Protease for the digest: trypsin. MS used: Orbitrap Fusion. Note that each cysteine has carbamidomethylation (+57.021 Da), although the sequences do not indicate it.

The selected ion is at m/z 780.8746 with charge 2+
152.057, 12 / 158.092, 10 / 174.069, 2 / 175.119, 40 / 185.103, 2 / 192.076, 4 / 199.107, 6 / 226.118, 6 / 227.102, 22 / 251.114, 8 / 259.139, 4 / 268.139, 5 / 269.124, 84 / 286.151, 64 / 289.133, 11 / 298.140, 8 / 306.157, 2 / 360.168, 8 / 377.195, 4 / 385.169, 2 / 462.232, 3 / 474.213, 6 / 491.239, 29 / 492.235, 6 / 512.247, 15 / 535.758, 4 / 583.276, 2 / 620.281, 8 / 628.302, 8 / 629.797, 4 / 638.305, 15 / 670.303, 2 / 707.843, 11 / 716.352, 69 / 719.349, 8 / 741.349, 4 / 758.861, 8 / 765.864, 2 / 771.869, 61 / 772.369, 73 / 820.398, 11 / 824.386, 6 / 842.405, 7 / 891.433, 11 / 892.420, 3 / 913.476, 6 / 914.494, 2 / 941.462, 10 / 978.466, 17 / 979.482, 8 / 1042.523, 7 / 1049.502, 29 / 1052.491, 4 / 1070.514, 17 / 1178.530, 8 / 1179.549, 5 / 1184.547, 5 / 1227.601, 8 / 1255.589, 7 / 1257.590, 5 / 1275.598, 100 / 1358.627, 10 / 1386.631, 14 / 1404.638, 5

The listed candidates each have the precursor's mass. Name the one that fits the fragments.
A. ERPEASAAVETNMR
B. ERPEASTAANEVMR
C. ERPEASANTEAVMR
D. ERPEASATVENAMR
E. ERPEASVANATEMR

D, namely ERPEASATVENAMR. Matching the b and y ions to the spectrum gives 18 for A, 18 for B, 18 for C, 26 for D and 16 for E.

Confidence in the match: 99%
Assignments:
y1 +R 175.119
y2 +M 306.157
y3 +A 377.195
y4 +N 491.239
y5 +E 620.281
y6 +V 719.349
y7 +T 820.398
y8 +A 891.433
y9 +S 978.466
y10 +A 1049.502
y11 +E 1178.530
y12 +P 1275.598
y12++ 638.305
y13++ +R 716.352
b2 +ER 286.151
b4 +PE 512.247
b5 +A 583.276
b7 +SA 741.349
b8 +T 842.405
b9 +V 941.462
b10 +E 1070.514
b10++ 535.758
b11 +N 1184.547
b12 +A 1255.589
b12++ 628.302
b13 +M 1386.631
y1-NH3 158.092
y2-NH3 289.133
y3-NH3 360.168
y4-NH3 474.213
y12-H2O 1257.590
y12-NH3++ 629.797
y13-NH3++ 707.843
b2-H2O 268.139
b2-NH3 269.124
b8-H2O 824.386
b9-H2O++ 462.232
b10-H2O 1052.491
a9 913.476
a12 1227.601
a13 1358.627
precursor-H2O++ 771.869
precursor-NH3++ 772.369
PE-CO internal 199.107
PE internal 227.102
PEA internal 298.140
PEAS internal 385.169